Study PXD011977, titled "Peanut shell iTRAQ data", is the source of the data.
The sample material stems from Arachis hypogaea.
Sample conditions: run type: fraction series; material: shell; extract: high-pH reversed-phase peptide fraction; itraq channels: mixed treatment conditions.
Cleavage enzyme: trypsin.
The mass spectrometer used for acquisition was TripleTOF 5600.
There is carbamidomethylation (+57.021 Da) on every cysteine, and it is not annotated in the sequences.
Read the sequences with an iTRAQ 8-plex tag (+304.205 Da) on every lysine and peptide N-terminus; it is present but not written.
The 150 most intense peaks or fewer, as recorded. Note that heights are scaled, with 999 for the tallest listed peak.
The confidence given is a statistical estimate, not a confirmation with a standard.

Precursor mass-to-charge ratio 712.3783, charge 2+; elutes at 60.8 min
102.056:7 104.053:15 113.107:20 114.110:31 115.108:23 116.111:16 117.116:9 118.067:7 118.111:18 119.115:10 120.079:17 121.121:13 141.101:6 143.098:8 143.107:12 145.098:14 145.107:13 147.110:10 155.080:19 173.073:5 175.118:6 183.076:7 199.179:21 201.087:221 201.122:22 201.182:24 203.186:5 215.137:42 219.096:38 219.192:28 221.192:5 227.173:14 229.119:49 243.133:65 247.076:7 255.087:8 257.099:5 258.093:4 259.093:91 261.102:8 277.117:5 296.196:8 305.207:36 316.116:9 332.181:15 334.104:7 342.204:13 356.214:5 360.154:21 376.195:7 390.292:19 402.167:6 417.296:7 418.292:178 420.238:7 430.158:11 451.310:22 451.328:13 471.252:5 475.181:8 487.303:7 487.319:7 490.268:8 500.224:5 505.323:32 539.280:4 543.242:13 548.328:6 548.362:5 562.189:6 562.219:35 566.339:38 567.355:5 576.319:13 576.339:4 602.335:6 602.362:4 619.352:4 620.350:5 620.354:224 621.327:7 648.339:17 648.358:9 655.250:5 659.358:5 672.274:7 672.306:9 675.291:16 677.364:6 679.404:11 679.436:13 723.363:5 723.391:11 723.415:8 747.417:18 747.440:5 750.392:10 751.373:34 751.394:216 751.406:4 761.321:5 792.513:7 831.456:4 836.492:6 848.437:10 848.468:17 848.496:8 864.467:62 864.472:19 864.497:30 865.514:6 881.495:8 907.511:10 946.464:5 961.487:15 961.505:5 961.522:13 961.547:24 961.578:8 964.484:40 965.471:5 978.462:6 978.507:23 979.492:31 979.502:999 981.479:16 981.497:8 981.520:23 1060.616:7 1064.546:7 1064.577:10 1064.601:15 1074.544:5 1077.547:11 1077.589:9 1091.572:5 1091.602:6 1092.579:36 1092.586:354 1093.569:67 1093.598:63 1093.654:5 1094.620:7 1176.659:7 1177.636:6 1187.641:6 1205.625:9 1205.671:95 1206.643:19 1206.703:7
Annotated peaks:
mz,ion
219.096,y2 +EA
332.181,y3 +L
418.292,b1 +I
505.323,b2 +S
620.354,b3 +D
751.394,b4 +M
864.472,b5 +L
979.502,b6 +D
1092.586,b7 +L
1205.671,b8 +L
201.087,y2-H2O
487.319,b2-H2O
602.335,b3-H2O
961.487,b6-H2O
199.179,internal LL-CO
201.122,internal LD-CO
215.137,internal LE-CO
227.173,internal LL
229.119,internal LD
243.133,internal LE
247.076,internal DM
334.104,internal SDM
356.214,internal LLE
360.154,internal DML
475.181,internal DMLD
104.053,M immonium
113.107,reporter
114.110,reporter
115.108,reporter
116.111,reporter
117.116,reporter
118.111,reporter
119.115,reporter
121.121,reporter
1093.598,b7 13C
Best hit: ISDMLDLLEA
Estimated confidence: 0.99
PTMs: only the fixed ones | Elemental formula: C55[13C]7H106N13[15N]O21S | Monoisotopic mass: 1422.7583 Da | Precursor mass error: -11.4 ppm | Share of listed intensity explained: 66% | Precursor neutral mass: 1422.742 Da